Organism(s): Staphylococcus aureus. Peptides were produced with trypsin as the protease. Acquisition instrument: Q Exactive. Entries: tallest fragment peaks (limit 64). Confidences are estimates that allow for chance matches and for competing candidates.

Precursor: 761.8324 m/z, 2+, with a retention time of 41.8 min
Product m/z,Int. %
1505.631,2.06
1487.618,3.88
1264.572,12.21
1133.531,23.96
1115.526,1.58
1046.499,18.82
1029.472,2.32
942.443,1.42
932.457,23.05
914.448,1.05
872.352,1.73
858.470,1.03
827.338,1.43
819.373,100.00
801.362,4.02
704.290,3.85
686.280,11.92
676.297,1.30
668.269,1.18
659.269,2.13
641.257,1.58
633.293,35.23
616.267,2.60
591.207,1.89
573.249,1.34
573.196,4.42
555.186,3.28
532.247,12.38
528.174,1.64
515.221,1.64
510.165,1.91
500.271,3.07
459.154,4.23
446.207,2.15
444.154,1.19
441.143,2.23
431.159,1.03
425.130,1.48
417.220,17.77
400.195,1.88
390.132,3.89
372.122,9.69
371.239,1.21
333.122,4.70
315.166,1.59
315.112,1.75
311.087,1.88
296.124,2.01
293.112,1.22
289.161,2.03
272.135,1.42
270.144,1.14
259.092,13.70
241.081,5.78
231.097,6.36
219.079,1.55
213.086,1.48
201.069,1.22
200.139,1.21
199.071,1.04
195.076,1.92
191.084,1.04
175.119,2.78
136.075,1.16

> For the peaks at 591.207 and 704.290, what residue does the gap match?
The gap amounts to 113.083; the matching residue is leucine or isoleucine (L/I) at residue mass 113.084.

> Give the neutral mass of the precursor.
In daltons, 1521.650, from (m/z − 1.00728) × 2.

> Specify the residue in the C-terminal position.
That is arginine (R).

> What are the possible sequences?
EEMSNIWTDQNR
Probability correct: 0.99

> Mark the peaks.
y1 175.119, MS-CO internal 191.084, MS-H2O internal 201.069, MS internal 219.079, a2 231.097, b2-H2O 241.081, b2 259.092, y2-NH3 272.135, y2 289.161, MSN-H2O internal 315.112, SNI internal 315.166, MSN internal 333.122, b3-H2O 372.122, b3 390.132, y3-NH3 400.195, y3 417.220, MSNI internal 446.207, b4-H2O 459.154, y4-NH3 515.221, y4 532.247, b5-H2O 573.196, b5 591.207, y5-NH3 616.267, y5 633.293, a6 676.297, b6-H2O 686.280, b6 704.290, y6-H2O 801.362, y6 819.373, b7-H2O 872.352, y7-H2O 914.448, y7 932.457, y8-NH3 1029.472, y8 1046.499, y9-H2O 1115.526, y9 1133.531, y10 1264.572

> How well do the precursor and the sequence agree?
The error is -1.0 ppm, given a calculated m/z of 761.8332.

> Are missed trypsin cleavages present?
None present.

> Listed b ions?
b2, b3, b5 and b6.